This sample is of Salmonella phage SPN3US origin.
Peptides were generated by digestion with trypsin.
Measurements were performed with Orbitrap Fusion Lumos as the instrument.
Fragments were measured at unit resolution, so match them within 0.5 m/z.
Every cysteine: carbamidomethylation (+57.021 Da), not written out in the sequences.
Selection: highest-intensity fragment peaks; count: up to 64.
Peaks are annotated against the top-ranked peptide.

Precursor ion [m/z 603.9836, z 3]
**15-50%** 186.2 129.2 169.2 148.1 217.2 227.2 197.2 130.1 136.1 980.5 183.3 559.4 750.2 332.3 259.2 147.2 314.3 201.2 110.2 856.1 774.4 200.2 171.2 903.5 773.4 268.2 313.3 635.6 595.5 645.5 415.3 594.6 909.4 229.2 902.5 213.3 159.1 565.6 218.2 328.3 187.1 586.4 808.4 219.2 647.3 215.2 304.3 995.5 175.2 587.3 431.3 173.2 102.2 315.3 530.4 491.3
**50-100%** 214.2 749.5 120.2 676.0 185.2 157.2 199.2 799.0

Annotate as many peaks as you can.
120.2  Imm-F
129.2  y1-H2O
136.1  Imm-Y
147.2  y1
197.2  b2-NH3
201.2  y2-NH3
214.2  b2
313.3  b3
332.3  y3
431.3  y4
530.4  y5
645.5  y6
647.3  y11++
676.0  y12++
749.5  y13++
773.4  y7
799.0  y14++
856.1  y15++
902.5  y8

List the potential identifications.
VNVFGYDLEKDVVNAK [very strong]

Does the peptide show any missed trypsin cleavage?
The chain stayed uncut after K10, which makes 1.